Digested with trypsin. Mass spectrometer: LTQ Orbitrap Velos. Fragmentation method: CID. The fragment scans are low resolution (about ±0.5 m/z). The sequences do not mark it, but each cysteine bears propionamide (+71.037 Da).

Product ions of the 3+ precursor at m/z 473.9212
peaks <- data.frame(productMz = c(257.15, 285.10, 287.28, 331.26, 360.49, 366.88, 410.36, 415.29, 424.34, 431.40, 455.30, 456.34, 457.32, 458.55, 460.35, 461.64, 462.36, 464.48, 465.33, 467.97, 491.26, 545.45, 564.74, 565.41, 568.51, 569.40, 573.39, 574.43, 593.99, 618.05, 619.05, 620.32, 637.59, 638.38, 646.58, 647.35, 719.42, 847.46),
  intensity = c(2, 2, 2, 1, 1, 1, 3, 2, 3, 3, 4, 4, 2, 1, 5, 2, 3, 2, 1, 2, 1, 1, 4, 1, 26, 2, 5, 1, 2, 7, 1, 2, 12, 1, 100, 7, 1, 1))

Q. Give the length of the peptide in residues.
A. Number of residues: 14.

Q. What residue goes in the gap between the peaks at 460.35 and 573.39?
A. Taking the difference yields 113.04, in agreement with leucine or isoleucine (L/I), residue mass 113.08.

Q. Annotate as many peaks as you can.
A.
y4 460.35
y5 +L 573.39
y10++ 568.51
y11++ +V 618.05
y12++ +G 646.58
y12+++ 431.40
b9++ 424.34
a4 257.15
b13++ or y12-H2O++ 637.59
y5 iso1 574.43

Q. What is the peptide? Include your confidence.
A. {"GAGVDKDGFLEALK": "99%"}

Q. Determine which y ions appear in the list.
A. y4, y5, y10, y11 and y12.

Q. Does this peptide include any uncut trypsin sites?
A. 1, after K6.

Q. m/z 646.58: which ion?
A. The signal at m/z 646.58 corresponds to y12++, namely the last 12 residues (GVDKDGFLEALK), charge 2+.

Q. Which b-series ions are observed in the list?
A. b9.